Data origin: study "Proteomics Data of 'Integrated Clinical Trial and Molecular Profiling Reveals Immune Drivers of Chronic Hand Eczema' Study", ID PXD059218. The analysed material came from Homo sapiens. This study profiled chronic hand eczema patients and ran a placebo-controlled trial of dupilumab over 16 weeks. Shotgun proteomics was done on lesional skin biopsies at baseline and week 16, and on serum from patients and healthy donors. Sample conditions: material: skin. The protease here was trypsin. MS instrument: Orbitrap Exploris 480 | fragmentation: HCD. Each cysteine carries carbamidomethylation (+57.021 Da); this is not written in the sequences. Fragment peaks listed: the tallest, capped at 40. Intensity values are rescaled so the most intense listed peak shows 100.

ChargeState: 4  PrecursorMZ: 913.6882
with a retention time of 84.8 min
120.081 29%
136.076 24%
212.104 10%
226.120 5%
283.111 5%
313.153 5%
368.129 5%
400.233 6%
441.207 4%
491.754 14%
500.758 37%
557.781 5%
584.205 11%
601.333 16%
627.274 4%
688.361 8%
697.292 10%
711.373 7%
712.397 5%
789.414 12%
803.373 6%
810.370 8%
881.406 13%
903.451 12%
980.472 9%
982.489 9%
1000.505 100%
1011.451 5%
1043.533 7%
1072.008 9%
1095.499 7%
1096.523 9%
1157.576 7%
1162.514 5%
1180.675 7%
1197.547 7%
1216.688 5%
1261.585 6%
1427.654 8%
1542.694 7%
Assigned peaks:
ion	m/z
immonium F	120.08
immonium Y	136.08
internal PN	212.10
internal GAP	226.12
internal PNT	313.15
b3	368.13
y9-H2O^2+	491.75
y9^2+	500.76
b5	584.21
y5	601.33
y6	688.36
b6	697.29
y7	789.41
b7	810.37
b8	881.41
y8	903.45
b9	980.47
y9-H2O	982.49
y9	1000.51
b10	1095.50
Matches: {"M[Oxidation]GYTDILAVDPDEPVHGAPFYFSLPNTSPEISR": 0.90}
Mods: oxidation on M1
Formula: C165H243N39O53S
Monoisotopic mass: 3650.7239 Da
Error: -0.1 ppm
Protein match: Desmocollin-3 (DSC3, Q14574)
Protein positions: 589-621
Species: Homo sapiens